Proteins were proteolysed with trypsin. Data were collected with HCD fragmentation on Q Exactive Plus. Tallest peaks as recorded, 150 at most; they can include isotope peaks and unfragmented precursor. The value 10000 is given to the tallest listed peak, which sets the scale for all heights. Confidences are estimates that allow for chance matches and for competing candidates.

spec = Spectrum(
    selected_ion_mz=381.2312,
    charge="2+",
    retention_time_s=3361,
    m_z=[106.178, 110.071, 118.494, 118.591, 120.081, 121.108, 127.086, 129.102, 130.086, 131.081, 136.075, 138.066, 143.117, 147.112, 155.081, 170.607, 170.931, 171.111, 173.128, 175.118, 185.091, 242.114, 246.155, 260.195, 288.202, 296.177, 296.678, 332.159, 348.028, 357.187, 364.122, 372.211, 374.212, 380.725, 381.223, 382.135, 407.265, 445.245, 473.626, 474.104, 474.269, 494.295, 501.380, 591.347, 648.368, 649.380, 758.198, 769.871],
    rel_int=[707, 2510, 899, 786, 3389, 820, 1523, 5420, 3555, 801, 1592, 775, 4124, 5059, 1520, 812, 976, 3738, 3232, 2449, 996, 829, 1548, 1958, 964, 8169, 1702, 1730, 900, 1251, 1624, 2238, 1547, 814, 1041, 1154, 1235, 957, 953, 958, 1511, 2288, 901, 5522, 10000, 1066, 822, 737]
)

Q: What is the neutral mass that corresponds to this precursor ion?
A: 760.448 Da, found by subtracting 1.00728 from the m/z and multiplying the difference by 2.

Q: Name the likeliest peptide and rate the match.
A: LGPSFIK (0.99)

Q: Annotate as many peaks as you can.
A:
120.08 immonium F
127.09 internal GP-CO
129.10 y1-H2O
130.09 y1-NH3
143.12 a2
147.11 y1
155.08 internal GP
171.11 b2
185.09 internal PS
242.11 internal GPS
260.20 y2
296.18 y5++
296.68 y5++ isotope
332.16 internal PSF
407.27 y3
445.25 internal PSFI
494.30 y4
591.35 y5
648.37 y6

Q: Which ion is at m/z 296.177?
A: Peak m/z 296.177 -> y5++: the last 5 residues (PSFIK), charge 2+.